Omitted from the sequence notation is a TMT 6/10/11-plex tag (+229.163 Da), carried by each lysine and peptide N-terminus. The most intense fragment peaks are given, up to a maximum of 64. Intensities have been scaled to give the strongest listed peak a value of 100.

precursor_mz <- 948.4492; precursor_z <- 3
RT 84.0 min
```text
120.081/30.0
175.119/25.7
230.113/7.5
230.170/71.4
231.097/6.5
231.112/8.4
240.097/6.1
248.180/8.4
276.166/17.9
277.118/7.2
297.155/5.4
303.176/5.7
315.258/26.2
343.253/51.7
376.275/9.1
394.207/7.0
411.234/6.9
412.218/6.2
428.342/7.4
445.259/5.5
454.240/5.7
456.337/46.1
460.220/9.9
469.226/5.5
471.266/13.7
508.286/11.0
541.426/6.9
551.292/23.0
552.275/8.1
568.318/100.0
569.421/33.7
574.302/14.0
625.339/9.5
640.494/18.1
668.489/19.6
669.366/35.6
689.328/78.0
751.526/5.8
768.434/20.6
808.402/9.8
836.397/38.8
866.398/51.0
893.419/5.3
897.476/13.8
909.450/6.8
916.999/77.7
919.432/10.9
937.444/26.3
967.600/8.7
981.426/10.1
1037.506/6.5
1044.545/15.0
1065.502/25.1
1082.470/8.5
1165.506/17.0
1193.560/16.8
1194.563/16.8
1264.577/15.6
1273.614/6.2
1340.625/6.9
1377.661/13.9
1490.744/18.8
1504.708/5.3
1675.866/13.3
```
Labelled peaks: 175.119 is y1; 303.176 is y2; 471.266 is y4; 568.318 is y5; 669.366 is y6; 768.434 is y7; 897.476 is y8; 1044.545 is y9; 1273.614 is y11; 445.259 is b3; 574.302 is b4; 689.328 is b5; 836.397 is b6; 937.444 is b7; 1065.502 is b8; 1193.560 is b9; 1340.625 is b10; 454.240 is y4-NH3; 551.292 is y5-NH3; 919.432 is b7-H2O; 808.402 is a6; 909.450 is a7; 1037.506 is a8; 230.113 is int TQ; 231.097 is int TE; 277.118 is int FE; 297.155 is int PAQ; 394.207 is int PPAQ; 120.081 is immonium F; 230.170 is tag ion; 1194.563 is b9 iso1
Best match: TGGEDFTQQFTENDFEVTPPAQR
Confidence: 0.99
Modified residues: only the fixed ones | Chemical formula: C121[13C]4H184N31[15N]O44 | Mass error: +0.3 ppm | Intensity explained: 54% | Neutral mass: 2842.326 Da | Residues the ladder does not order: T1-G3, T11-E12, N13-D14, P20-A21

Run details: organism=Drosophila melanogaster. Conditions of this sample: run type: fraction series; strain: w1118; material: thorax (skeletal muscle), male; mixed conditions: age 1 week and 8 weeks; fraction: 2. The peptides come from proteins digested with trypsin. The fragmentation method was HCD, and the measurements were made on Orbitrap Fusion.